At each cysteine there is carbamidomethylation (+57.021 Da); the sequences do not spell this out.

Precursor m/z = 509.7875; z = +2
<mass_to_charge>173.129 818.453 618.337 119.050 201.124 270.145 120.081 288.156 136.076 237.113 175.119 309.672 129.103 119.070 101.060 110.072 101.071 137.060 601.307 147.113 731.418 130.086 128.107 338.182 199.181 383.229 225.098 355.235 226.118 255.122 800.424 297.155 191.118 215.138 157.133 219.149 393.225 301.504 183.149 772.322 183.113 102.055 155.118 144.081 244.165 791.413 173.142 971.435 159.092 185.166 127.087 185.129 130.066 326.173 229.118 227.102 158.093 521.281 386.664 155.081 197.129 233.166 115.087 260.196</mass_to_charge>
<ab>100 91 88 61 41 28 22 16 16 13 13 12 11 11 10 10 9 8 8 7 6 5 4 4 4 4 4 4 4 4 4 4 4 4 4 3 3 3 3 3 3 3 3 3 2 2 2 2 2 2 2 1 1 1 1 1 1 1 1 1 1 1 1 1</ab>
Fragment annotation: 175.12 y1 +R, 393.23 y3 +AF, 521.28 y4 +Q, 618.34 y5 +P, 309.67 y5^2, 731.42 y6 +I, 818.45 y7 +S, 201.12 b2 +TV, 288.16 b3 +S, 158.09 y1-NH3, 601.31 y5-NH3, 183.11 b2-H2O, 270.15 b3-H2O, 383.23 b4-H2O, 173.13 a2, 226.12 internal PQ, 297.16 internal PQA, 101.07 Q immonium, 120.08 F immonium
Suggested sequence: TVSIPQAFR (very high)
Molecular formula: C46H75N13O13
Calculated mass: 1017.5607 Da
Explained intensity: 65%
Bond coverage: 6 of 8
Source protein: Long-chain-fatty-acid--CoA ligase ACSBG2 (ACSBG2, Q5ZKR7)
Measured neutral mass: 1017.560 Da
Peptide ends: one end was not made by the enzyme
Order not fixed by the main ion series: T1-V2, A7-F8

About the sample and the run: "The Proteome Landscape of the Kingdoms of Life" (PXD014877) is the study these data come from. Conditions of this sample: organism: Gallus gallus; fraction: high-pH fraction 7. Cleavage enzyme: trypsin. The spectra come from Q Exactive, and fragmentation was by HCD.